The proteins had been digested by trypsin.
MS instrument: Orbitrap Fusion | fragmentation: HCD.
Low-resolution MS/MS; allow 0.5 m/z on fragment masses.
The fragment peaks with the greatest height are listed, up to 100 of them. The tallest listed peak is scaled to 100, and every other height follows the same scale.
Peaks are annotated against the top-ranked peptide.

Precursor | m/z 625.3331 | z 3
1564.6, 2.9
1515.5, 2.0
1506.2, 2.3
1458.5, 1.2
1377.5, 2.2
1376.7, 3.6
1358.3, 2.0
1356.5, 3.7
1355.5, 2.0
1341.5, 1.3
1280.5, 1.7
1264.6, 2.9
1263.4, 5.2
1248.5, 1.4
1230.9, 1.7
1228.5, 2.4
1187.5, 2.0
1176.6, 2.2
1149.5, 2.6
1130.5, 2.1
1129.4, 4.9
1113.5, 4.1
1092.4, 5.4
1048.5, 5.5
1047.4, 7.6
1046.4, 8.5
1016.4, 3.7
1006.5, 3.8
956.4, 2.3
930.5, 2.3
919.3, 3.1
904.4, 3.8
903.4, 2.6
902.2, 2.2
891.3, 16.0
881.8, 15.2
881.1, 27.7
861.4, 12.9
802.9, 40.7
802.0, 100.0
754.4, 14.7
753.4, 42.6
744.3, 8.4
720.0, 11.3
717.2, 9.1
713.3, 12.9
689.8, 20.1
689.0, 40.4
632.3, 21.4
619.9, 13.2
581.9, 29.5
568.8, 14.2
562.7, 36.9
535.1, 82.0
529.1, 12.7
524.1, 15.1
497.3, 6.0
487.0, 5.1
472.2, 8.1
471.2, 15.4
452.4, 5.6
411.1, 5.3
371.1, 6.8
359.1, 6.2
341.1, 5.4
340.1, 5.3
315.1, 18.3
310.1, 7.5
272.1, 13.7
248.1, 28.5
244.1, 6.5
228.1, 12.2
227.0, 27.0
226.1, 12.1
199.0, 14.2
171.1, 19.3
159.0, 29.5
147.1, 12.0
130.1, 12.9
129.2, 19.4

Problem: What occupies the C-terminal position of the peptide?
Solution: K (lysine).

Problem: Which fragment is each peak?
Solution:
| m/z | ion |
|---|---|
| 147.1 | y1 |
| 248.1 | y2 |
| 310.1 | y5^2 |
| 903.4 | y7 |
| 452.4 | y7^2 |
| 1176.6 | y10 |
| 1263.4 | y11 |
| 632.3 | y11^2 |
| 1376.7 | y12 |
| 689.0 | y12^2 |
| 753.4 | y13^2 |
| 802.0 | y14^2 |
| 535.1 | y14^3 |
| 568.8 | y15^3 |
| 881.1 | y16^2 |
| 171.1 | b2 |
| 272.1 | b3 |
| 129.2 | y1-H2O |
| 359.1 | y3-H2O |
| 744.3 | y13-H2O^2 |
| 562.7 | y15-H2O^3 |
| 244.1 | a3 |
| 1264.6 | y11 13C |
| 1377.5 | y12 13C |

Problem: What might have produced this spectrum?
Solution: LGTPEISSADRKELETK
Certainty: near certain

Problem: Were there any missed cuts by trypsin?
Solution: The sequence shows 2: after R11 and K12.

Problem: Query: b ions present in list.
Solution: b2 and b3.